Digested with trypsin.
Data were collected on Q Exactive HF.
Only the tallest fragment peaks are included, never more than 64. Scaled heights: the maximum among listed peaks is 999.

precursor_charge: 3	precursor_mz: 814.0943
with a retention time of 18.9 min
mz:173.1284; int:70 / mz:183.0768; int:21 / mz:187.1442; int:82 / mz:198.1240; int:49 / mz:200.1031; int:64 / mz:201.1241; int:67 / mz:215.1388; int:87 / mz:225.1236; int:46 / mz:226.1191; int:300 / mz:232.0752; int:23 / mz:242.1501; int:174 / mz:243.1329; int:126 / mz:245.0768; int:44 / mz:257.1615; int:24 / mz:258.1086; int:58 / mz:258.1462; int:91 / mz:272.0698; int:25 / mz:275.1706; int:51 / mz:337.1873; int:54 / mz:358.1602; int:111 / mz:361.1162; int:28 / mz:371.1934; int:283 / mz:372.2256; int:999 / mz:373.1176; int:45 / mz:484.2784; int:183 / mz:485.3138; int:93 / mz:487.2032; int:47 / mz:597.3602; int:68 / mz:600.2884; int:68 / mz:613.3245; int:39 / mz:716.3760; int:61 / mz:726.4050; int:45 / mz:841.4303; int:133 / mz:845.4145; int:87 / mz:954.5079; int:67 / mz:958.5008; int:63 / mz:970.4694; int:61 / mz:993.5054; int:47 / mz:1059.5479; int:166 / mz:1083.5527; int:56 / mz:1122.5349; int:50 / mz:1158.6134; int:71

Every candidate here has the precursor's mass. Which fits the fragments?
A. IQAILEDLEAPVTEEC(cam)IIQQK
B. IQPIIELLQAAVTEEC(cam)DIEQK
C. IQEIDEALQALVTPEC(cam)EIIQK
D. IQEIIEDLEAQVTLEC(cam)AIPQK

Option D: IQEIIEDLEAQVTLEC(cam)AIPQK. Matched b and y ions: 2 for A, 2 for B, 4 for C and 16 for D.

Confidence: 99%
Fragment matches:
372.2256: y3
226.1191: PQ internal
371.1934: b3
484.2784: b4
242.1501: b2
1059.5479: y9
841.4303: b7
243.1329: EI internal
358.1602: IED internal
485.3138: y4
258.1462: y2-NH3
845.4145: y7
215.1388: TL internal
187.1442: TL-CO internal
1158.6134: y10
173.1284: VT-CO internal
597.3602: b5
201.1241: VT internal
954.5079: b8
200.1031: AQ internal
958.5008: y8
716.3760: y6
258.1086: QE internal
1083.5527: b9
275.1706: y2
198.1240: PQ-CO internal
487.2032: EDLE internal
225.1236: b2-NH3
726.4050: b6
245.0768: ED internal
361.1162: EC(cam)A internal
257.1615: y2-H2O
232.0752: C(cam)A internal